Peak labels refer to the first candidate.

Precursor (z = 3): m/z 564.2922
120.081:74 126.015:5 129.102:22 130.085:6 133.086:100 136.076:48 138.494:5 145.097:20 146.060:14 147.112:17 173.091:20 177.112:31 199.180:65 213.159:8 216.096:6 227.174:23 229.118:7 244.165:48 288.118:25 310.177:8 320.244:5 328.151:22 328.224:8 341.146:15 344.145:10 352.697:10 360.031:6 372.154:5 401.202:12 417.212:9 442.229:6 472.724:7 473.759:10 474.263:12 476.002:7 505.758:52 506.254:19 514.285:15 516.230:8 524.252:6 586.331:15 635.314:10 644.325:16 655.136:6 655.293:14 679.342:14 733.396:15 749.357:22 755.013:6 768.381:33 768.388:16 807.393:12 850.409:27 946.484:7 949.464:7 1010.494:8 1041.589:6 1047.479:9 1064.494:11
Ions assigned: 147.11 y1; 244.17 y2; 635.31 y5; 749.36 y6; 850.41 y7; 949.46 y8; 1064.49 y9; 227.17 b2; 328.22 b3; 514.29 b5; 129.10 y1-H2O; 130.09 y1-NH3; 417.21 y3-NH3; 1047.48 y9-NH3; 199.18 a2; 288.12 internal TAD; 344.15 internal DID; 401.20 internal LTAD
Candidate sequences: {"LLTADIDVTNNSW[+3.9949]PK": "90%"}
Modifications: oxidation to kynurenine on W13; Chemical formula: C74H119N19O26; Calculated monoisotopic mass: 1689.8574 Da

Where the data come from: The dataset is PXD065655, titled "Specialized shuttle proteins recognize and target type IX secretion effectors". organism=Flavobacterium johnsoniae. The sample was digested using trypsin. Spectra from Q Exactive Plus. The peak lists were processed by MaxQuant, which moves fragments of known charge to their 1+ m/z.